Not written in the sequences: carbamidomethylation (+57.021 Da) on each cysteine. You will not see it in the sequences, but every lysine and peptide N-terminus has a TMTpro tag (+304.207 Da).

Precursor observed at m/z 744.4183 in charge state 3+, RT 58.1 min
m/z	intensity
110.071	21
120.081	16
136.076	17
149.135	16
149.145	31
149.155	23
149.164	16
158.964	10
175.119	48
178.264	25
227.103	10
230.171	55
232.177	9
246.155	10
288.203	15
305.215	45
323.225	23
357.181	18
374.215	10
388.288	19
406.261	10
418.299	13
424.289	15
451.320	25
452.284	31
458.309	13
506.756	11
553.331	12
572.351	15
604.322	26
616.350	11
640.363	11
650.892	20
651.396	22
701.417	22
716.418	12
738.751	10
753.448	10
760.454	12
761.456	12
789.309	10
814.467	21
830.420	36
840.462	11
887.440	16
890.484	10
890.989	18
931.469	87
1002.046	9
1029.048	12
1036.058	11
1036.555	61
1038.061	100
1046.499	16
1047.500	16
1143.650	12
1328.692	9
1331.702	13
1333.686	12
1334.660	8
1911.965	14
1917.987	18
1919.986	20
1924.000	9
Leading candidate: FTSIKDTPEMVQAR
Match probability: 99%
Close rivals: none found
Chemical formula: C86[13C]14H165N21[15N]4O29S
Precursor mass error: +2.4 ppm
Source protein: Nebulin-related-anchoring protein (Nrap, Q80XB4)
Protein positions: 967-980
Organism: Mus musculus
Ion assignments:
110.071	21	n/a
120.081	16	imm(F)
136.076	17	n/a
149.135	16	n/a
149.145	31	n/a
149.155	23	n/a
149.164	16	n/a
158.964	10	n/a
175.119	48	y1+
178.264	25	n/a
227.103	10	n/a
230.171	55	n/a
232.177	9	n/a
246.155	10	y2+
288.203	15	n/a
305.215	45	whole tag
323.225	23	n/a
357.181	18	n/a
374.215	10	y3+
388.288	19	n/a
406.261	10	n/a
418.299	13	n/a
424.289	15	a1+
451.320	25	n/a
452.284	31	b1+
458.309	13	n/a
506.756	11	n/a
553.331	12	b2+
572.351	15	n/a
604.322	26	y5+
616.350	11	n/a
640.363	11	b3+
650.892	20	b6++
651.396	22	b6++ M+1
701.417	22	b7++
716.418	12	n/a
738.751	10	n/a
753.448	10	b4+
760.454	12	n/a
761.456	12	n/a
789.309	10	n/a
814.467	21	b9++
830.420	36	y7+
840.462	11	n/a
887.440	16	n/a
890.484	10	y13++
890.989	18	y13++ M+1
931.469	87	y8+
1002.046	9	n/a
1029.048	12	n/a
1036.058	11	n/a
1036.555	61	n/a
1038.061	100	n/a
1046.499	16	y9+
1047.500	16	y9+ M+1
1143.650	12	n/a
1328.692	9	n/a
1331.702	13	n/a
1333.686	12	n/a
1334.660	8	n/a
1911.965	14	n/a
1917.987	18	n/a
1919.986	20	n/a
1924.000	9	n/a

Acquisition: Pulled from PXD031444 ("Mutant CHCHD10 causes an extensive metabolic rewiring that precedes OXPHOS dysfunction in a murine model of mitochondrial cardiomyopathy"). The sample is from Mus musculus. Recorded for this sample: material: heart. Digestion enzyme: trypsin. Tandem mass spectra were obtained on Orbitrap Fusion Lumos by means of HCD fragmentation.